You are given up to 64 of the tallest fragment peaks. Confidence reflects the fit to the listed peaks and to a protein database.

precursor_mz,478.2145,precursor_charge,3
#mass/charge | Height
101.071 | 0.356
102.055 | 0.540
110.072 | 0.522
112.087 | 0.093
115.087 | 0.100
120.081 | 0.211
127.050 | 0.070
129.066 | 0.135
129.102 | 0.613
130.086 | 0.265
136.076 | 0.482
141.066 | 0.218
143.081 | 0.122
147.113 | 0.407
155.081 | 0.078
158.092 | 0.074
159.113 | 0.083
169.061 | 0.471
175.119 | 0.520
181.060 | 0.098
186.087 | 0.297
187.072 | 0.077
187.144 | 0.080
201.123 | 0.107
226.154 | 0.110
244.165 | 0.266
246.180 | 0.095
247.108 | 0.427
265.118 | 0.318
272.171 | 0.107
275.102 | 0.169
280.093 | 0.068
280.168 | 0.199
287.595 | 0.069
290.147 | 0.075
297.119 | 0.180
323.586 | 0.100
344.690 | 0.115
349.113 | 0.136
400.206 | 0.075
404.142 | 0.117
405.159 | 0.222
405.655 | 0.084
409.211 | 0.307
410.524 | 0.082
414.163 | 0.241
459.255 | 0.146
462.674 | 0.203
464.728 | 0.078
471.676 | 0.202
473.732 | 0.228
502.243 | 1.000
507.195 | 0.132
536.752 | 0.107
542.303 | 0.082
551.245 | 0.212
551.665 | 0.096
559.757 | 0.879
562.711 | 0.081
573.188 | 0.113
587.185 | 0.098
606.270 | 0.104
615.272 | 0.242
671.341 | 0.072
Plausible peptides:
1) EGQN[Deamidated]GEEELRDR | almost certain, 99%
Modified residues: deamidation on N4
Precursor error: -0.7 ppm
Share of listed intensity explained: 43%
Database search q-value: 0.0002
Protein's organism: Drosophila melanogaster
Measured neutral mass: 1431.622 Da
Identified fragments:
101.07 → Imm-Q
102.06 → a1
112.09 → Imm-R-17
158.09 → y1-17
169.06 → b2-18
175.12 → y1
187.07 → b2
280.17 → y4^2
290.15 → y2
297.12 → b3-18
344.69 → y5^2
400.21 → y6-18^2
409.21 → y6^2
464.73 → y7-18^2
473.73 → y7^2
502.24 → y8^2
542.30 → y4-17
551.25 → y9-17^2
559.76 → y9^2
615.27 → y10-17^2
671.34 → y5-17

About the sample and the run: Derived from Drosophila melanogaster. Proteolysis: trypsin. Instrument used: Q Exactive. Fragmentation used: HCD.